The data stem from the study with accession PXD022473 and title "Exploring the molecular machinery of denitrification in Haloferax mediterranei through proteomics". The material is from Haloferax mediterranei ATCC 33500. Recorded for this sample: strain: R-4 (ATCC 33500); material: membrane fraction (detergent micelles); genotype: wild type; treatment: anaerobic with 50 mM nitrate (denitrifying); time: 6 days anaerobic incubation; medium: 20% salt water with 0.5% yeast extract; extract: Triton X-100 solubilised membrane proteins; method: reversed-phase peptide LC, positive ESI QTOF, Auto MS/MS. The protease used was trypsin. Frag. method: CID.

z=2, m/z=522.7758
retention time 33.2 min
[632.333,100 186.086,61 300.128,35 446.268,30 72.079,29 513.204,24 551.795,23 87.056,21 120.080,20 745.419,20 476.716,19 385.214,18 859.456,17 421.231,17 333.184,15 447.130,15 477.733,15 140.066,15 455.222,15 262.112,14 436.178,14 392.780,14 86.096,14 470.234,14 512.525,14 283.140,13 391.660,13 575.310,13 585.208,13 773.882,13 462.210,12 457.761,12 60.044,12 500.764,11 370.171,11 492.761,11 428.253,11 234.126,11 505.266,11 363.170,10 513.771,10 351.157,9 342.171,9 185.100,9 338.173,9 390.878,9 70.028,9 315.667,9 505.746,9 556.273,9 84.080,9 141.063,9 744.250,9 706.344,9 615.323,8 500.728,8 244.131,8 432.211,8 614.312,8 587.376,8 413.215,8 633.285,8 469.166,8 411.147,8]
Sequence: ANNLGELASR, probability 99%
PTMs: none
Elemental formula: C42H73N15O16
Monoisotopic mass: 1043.5360 Da
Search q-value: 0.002
From protein: succinate dehydrogenase (sdhA, I3R8D5)
Organism: Haloferax mediterranei
Measured neutral mass: 1043.537 Da
Specificity: one end was not made by the enzyme
Order not shown by the fragments: A1-N2, A8-R10
Ions assigned: 60.044 (immonium S), 86.096 (immonium L/I), 87.056 (immonium N), 186.086 (b2), 300.128 (b3), 333.184 (y3), 385.214 (a4), 413.215 (b4), 421.231 (y8-H2O^2+), 428.253 (y4-H2O), 446.268 (y4), 470.234 (b5), 513.771 (precursor-H2O^2+), 575.310 (y5), 632.333 (y6), 745.419 (y7), 859.456 (y8)